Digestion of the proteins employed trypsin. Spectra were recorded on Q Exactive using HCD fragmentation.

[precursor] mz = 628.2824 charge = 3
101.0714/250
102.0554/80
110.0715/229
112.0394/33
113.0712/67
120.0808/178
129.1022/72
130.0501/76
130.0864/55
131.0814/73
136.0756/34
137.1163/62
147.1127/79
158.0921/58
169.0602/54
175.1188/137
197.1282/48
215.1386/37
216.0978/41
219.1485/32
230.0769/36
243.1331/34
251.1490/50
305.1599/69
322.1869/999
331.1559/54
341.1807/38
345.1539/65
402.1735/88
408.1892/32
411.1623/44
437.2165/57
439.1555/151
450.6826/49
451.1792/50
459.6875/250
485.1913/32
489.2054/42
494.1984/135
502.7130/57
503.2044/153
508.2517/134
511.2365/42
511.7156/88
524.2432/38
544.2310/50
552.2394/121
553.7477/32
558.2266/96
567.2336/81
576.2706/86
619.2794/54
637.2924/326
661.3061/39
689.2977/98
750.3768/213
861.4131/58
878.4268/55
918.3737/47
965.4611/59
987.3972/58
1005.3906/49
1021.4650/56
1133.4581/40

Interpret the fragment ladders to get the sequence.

The precursor appears at m/z 628.2824 with charge 3+; its neutral mass is 1881.825 Da.

From the C-terminus, the y series, with water plus one proton (19.018) as its origin:
y1 175.1188: +156.1010 = R
y2 322.1869: +147.0681 = F
y3 437.2165: +115.0296 = D
y4 508.2517: +71.0352 = A
y5 637.2924: +129.0407 = E
y6 750.3768: +113.0844 = L/I
y7 878.4268: +128.0500 = Q
y8 965.4611: +87.0343 = S
Subtracting the last y ion from MH+: 917.37 = a stretch of undetermined residues

Reading the b ions from the N-terminus, with a proton (1.007) as the start:
b1 130.0501: +129.0428 = a mass that would fit E
b 439.1555: +309.1054 = a stretch of undetermined residues
b 552.2394: +113.0839 = L/I
b 689.2977: +137.0583 = H
b 918.3737: +229.0760 = a mass that would fit D + N
b 1005.3906: +87.0169 = S
b 1133.4581: +128.0675 = Q

Sequence with mass gaps: [129.0428 Da][309.1054 Da]LH[229.0760 Da]SQLEADFR. Each L may be isoleucine.

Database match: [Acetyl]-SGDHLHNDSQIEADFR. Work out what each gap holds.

129.0428: [Acetyl]-S, 129.043 by calculation
309.1054: GDH, 309.107 by calculation
229.0760: ND, 229.070 by calculation
The whole peptide comes to 1881.824 Da, against 1881.825 measured.

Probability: 99%
Peak labels: immonium Q = 101.0714; a1 = 102.0554; immonium H = 110.0715; immonium F = 120.0808; b1 = 130.0501; y1-NH3 = 158.0921; b2-H2O = 169.0602; y1 = 175.1188; int IE-CO = 215.1386; int SQ = 216.0978; int ND = 230.0769; int IE = 243.1331; int HL = 251.1490; y2-NH3 = 305.1599; y2 = 322.1869; b6++ = 345.1539; b7++ = 402.1735; a4 = 411.1623; y3 = 437.2165; b4 = 439.1555; b8-H2O++ = 450.6826; b8-NH3++ = 451.1792; b8++ = 459.6875; b9-H2O++ = 494.1984; b9++ = 503.2044; y4 = 508.2517; a5 = 524.2432; b5 = 552.2394; b10-H2O++ = 558.2266; b10++ = 567.2336; y5-H2O = 619.2794; y5 = 637.2924; a6 = 661.3061; b6 = 689.2977; y6 = 750.3768; y7-NH3 = 861.4131; y7 = 878.4268; b8 = 918.3737; y8 = 965.4611; b9-H2O = 987.3972; b9 = 1005.3906; b10 = 1133.4581